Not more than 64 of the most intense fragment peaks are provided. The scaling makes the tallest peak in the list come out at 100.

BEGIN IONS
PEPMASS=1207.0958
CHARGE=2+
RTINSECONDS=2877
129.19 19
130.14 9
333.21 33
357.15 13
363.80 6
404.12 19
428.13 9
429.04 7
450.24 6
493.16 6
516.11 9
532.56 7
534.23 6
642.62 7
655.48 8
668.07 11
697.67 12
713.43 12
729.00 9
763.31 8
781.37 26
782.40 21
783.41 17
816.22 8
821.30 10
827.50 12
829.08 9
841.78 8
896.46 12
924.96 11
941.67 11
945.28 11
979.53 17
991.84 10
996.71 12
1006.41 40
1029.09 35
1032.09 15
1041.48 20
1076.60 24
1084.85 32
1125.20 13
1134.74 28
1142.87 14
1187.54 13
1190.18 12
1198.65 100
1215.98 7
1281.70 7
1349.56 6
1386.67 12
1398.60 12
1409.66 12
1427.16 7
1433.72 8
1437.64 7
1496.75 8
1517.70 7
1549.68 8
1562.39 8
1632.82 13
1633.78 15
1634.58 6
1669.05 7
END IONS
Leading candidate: VAADVKEYERENIDTFEASVK [highly likely, 90%]
Elemental formula: C105H165N27O38; Intensity explained: 30%; Backbone bonds with an ion: 8 of 20; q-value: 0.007; Neutral mass: 2412.177 Da; Order not shown by the fragments: V1-D4, K6-E7, Y8-I13, T15-E17, V20-K21
Annotated peaks:
ion	m/z
y1-H2O	129.19
y3	333.21
b4	357.15
y4	404.12
b7	713.43
y7-H2O	763.31
y7	781.37
y8	896.46
y16++	979.53
y17++	1029.09
b19++	1084.85
b12-H2O	1386.67
b13	1517.70
b14	1632.82
b14 iso1	1633.78

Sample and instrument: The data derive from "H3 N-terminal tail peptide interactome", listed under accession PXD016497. Source organism: Xenopus laevis. Digestion enzyme: trypsin. MS/MS on Orbitrap Fusion, fragmentation by HCD. Fragment m/z values are accurate only to about 0.5.